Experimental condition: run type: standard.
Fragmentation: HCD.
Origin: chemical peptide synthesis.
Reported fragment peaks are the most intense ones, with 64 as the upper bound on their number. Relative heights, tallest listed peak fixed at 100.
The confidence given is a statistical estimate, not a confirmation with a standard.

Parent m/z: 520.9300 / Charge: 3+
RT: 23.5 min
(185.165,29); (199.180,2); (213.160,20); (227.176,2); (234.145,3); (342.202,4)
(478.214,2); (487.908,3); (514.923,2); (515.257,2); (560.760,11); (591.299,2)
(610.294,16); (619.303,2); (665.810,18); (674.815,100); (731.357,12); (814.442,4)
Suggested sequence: VIEVGKNDDLEDSK
Match confidence: confident
Modified residues: none
Chemical formula: C65H109N17O27
Precursor mass error: +0.2 ppm
Intensity explained: 95%
Cleavages seen: 7 of 13
Measured neutral mass: 1559.768 Da
Interpreted peaks:
(185.165,29) = a2; (199.180,2) = unassigned; (213.160,20) = b2; (227.176,2) = unassigned; (234.145,3) = y2; (342.202,4) = b3
(478.214,2) = y4; (487.908,3) = y13+++; (514.923,2) = prec-H2O+++; (515.257,2) = prec-NH3+++; (560.760,11) = y10++; (591.299,2) = y5
(610.294,16) = y11++; (619.303,2) = unassigned; (665.810,18) = y12-H2O++; (674.815,100) = y12++; (731.357,12) = y13++; (814.442,4) = unassigned